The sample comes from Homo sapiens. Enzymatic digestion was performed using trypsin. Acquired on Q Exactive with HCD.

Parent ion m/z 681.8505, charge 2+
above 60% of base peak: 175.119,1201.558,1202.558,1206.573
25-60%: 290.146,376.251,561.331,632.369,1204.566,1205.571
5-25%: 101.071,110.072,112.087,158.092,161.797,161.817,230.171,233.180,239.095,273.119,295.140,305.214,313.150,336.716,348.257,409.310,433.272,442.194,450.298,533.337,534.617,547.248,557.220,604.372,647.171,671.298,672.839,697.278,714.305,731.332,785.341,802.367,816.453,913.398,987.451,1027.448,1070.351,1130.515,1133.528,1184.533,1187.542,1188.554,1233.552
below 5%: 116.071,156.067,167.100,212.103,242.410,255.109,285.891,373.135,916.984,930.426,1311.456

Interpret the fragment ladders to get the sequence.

A neutral mass of 1361.686 Da follows from the precursor at m/z 681.8505 with charge 2+.

y fragments, read from the C-terminus, starting with one water and one proton (19.018):
y1 175.119: +156.101 = R
y2 290.146: +115.027 = D
y4 547.248: +257.102 = possibly A + W, or C(+57.02) + P, or E + Q (order not shown)
y6 731.332: +184.084 = possibly P + S (order not shown)
y7 802.367: +71.035 = A
y8 930.426: +128.059 = Q
y9 987.451: +57.025 = G
The whole peptide (MH+) lies 375.24 above the last y ion, matching A with the terminal +304.21

b ladder as read from the N-terminus, with a proton (1.007) as the base:
b1 376.251: +375.244 = A with the terminal +304.21
b2 433.272: +57.021 = G
b3 561.331: +128.059 = Q
b4 632.369: +71.038 = A
b6 816.453: +184.084 = possibly P + S (order not shown)

Combined: [TMTpro]-AGQA{184.084}{257.102}DR. These steps give only the mass of each gap.

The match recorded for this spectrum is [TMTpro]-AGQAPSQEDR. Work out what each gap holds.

PS weighs 184.085, for the gap of 184.084.
QE weighs 257.101, for the gap of 257.102.
Its calculated mass is 1361.686 Da, and the precursor gives 1361.686.

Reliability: 0.99
Assigned peaks:
| m/z | ion |
|---|---|
| 175.119 | y1 |
| 290.146 | y2 |
| 547.248 | y4 |
| 731.332 | y6 |
| 802.367 | y7 |
| 930.426 | y8 |
| 987.451 | y9 |
| 376.251 | b1 |
| 433.272 | b2 |
| 561.331 | b3 |
| 632.369 | b4 |
| 816.453 | b6 |
| 158.092 | y1-NH3 |
| 273.119 | y2-NH3 |
| 714.305 | y6-NH3 |
| 785.341 | y7-NH3 |
| 913.398 | y8-NH3 |
| 348.257 | a1 |
| 533.337 | a3 |
| 604.372 | a4 |
| 672.839 | precursor-H2O++ |
| 295.140 | int PSQ-H2O |
| 313.150 | int PSQ |
| 373.135 | int QED |
| 442.194 | int PSQE |
| 557.220 | int PSQED |
| 101.071 | immonium Q |
| 112.087 | immonium R-NH3 |
| 305.214 | whole tag |